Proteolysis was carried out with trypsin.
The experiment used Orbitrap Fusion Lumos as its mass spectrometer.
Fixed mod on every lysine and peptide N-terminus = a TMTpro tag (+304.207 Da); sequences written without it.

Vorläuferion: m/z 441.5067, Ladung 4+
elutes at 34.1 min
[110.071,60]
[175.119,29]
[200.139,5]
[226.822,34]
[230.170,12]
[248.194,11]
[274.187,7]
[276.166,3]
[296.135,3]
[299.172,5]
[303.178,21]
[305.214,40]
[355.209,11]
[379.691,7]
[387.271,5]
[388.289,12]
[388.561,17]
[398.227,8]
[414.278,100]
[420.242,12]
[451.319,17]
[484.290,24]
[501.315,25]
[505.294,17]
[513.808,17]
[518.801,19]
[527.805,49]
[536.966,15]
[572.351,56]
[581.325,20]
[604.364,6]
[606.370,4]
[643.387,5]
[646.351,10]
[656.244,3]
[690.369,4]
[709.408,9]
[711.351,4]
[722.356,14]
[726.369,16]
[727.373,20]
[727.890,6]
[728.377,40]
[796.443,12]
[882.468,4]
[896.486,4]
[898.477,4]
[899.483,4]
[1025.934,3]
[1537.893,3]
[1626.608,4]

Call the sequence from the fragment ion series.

For precursor m/z 441.5067 and charge 4+: neutral mass 1761.998 Da.

Reading the y ions from the C-terminus, with water plus a proton (19.018) as the start:
y1 175.119: +156.101 = R
y2 274.187: +99.068 = V
y3 387.271: +113.084 = L/I
y4 501.315: +114.044 = N
y5 572.351: +71.036 = A
y6 709.408: +137.057 = H
y7 796.443: +87.035 = S
Beyond the last y ion, up to the whole peptide (MH+): 966.56 = a stretch that the mass alone does not identify

These singly charged ions give only part of the sequence: <966.56>SHANLVR. L is written for L/I.

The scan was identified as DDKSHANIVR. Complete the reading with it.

966.56: (+304.21)-DDK(+304.21), 966.563 by calculation
Calculated mass 1761.998 Da; observed 1761.998 Da.

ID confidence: 99%
What each peak is: 175.12: y1; 274.19: y2; 387.27: y3; 501.32: y4; 572.35: y5; 709.41: y6; 355.21: y6²⁺; 796.44: y7; 420.24: b1; 484.29: b3²⁺; 527.81: b4²⁺; 518.80: b4-H2O²⁺; 296.14: internal-SHA; 299.17: internal-ANI; 110.07: H immonium; 305.21: whole tag